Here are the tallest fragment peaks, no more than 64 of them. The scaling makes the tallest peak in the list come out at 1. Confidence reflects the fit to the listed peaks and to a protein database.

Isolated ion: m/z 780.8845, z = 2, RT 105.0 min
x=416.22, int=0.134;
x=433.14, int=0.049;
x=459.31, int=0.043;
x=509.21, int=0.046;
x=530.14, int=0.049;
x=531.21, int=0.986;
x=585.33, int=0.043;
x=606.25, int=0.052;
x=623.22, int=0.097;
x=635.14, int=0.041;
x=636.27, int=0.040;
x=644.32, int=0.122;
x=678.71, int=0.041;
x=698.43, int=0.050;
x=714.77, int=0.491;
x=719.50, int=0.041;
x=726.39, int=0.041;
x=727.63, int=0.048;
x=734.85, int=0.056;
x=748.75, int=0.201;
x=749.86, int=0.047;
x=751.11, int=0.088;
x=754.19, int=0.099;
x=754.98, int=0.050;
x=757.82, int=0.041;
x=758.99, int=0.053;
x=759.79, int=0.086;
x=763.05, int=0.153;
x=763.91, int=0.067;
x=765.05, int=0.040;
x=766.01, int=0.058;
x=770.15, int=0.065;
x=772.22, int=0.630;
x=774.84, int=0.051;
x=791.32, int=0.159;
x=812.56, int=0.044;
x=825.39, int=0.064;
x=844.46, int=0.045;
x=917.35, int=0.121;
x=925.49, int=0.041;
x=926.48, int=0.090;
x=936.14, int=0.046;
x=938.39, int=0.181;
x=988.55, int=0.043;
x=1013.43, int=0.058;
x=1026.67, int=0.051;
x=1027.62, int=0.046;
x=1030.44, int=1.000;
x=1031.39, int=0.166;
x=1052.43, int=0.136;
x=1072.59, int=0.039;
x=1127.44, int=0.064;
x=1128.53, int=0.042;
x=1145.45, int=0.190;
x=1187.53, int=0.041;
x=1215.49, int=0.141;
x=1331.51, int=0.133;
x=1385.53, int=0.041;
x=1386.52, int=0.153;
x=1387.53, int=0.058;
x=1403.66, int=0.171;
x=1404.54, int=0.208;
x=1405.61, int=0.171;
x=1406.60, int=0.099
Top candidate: (+229.16)-GEDLFFNYGNR 99%
Modifications: a TMT 6/10/11-plex tag on the N-terminus; Elemental formula: C68[13C]4H102N17[15N]O21; Intensity explained: 57%; Cleavages seen: 8 of 10; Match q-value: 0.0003; Protein's organism: Homo sapiens; Order not shown by the fragments: G1-E2, G9-N10
Peak annotations:
  416.22 b2
  459.31 y7++
  509.21 y4
  531.21 b3
  606.25 y5-NH3
  623.22 y5
  644.32 b4
  772.22 prec-H2O++
  791.32 b5
  917.35 y7
  938.39 b6
  1013.43 y8-NH3
  1030.44 y8
  1031.39 y8 M+1
  1052.43 b7
  1127.44 y9-H2O
  1145.45 y9
  1187.53 a8
  1215.49 b8
  1386.52 b10
  1387.53 b10 M+1

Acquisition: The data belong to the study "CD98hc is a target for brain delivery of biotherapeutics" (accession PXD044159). The sample under study is from Homo sapiens. enzyme=trypsin. Run on Orbitrap Fusion, fragmented with CID. MS2 resolution: low (0.5 m/z tolerance).